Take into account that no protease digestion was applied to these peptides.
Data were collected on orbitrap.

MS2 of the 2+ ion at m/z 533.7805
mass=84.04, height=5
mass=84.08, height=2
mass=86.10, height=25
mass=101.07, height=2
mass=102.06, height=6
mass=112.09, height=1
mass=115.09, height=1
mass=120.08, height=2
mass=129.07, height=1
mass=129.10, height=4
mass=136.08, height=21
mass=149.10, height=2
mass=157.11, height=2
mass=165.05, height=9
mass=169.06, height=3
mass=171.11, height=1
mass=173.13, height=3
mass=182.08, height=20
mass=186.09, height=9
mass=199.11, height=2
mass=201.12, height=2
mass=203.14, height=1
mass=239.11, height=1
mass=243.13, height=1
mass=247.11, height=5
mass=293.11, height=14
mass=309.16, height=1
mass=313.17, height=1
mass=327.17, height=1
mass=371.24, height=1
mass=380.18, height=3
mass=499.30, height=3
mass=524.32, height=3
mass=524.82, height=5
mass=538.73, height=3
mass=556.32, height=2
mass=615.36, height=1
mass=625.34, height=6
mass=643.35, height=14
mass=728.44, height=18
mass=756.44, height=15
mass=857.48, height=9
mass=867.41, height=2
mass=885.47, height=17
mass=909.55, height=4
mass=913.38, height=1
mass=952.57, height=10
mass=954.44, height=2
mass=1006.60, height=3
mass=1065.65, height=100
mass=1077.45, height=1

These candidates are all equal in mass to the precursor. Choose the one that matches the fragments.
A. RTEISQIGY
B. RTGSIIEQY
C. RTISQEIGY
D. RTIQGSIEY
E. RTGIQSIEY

Answer: D
Counting the matched b and y ions gives 3 for A, 2 for B, 4 for C, 7 for D and 5 for E.

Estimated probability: 99%
Labelled peaks: y1+ +Y at 182.08, b3+ +RTI at 371.24, b4+ +Q at 499.30, b5+ +G at 556.32, b6+ +S at 643.35, b7+ +I at 756.44, b8+ +E at 885.47, y2-H2O+ at 293.11, b6-H2O+ at 625.34, b6-H2O++ at 313.17, a6+ at 615.36, a7+ at 728.44, a8+ at 857.48, immonium E-H2O at 84.04, immonium L/I at 86.10, immonium Q at 101.07, immonium E at 102.06, immonium R-NH3 at 112.09, immonium Y at 136.08